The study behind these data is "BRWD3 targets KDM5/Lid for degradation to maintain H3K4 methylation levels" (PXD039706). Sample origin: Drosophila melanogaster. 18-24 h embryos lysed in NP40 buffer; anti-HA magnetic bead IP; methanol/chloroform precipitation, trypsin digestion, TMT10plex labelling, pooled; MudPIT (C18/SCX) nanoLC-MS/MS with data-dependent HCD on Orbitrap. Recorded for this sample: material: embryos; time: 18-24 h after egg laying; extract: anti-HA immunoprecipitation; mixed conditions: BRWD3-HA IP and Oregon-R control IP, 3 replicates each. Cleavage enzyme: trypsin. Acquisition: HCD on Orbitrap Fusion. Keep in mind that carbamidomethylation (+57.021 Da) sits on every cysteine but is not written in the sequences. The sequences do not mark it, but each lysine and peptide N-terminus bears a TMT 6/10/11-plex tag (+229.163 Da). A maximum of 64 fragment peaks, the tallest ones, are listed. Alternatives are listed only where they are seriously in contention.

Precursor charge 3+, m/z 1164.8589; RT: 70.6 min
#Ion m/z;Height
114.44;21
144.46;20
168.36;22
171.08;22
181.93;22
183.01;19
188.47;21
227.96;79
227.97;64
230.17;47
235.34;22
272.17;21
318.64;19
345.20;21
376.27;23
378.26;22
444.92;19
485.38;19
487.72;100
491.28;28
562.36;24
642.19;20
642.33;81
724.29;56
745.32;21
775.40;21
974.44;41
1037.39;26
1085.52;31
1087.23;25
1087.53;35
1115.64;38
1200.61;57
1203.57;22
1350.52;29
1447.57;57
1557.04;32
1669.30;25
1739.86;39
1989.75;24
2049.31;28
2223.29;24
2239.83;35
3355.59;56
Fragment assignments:
- 272.17: y(2)
- 1037.39: y(9)
- 1350.52: y(12)
- 1447.57: y(13)
- 724.29: y(13)²⁺
- 345.20: b(1)
- 974.44: b(6)
- 487.72: b(6)²⁺
- 1087.53: b(7)
- 1200.61: b(8)
- 642.33: b(9)-H2O²⁺
- 230.17: tag ion
Best match: DHTEFDLLTVNESSVEPPTDDDSSCNSPR
Reliability: strong, 90%
Modifications: only the fixed ones
Share of listed intensity explained: 39%
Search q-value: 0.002
Species: Drosophila melanogaster
Observed mass: 3491.555 Da
Order not shown by the fragments: H2-D6, T9-E16, P18-D20, D21-S27, P28-R29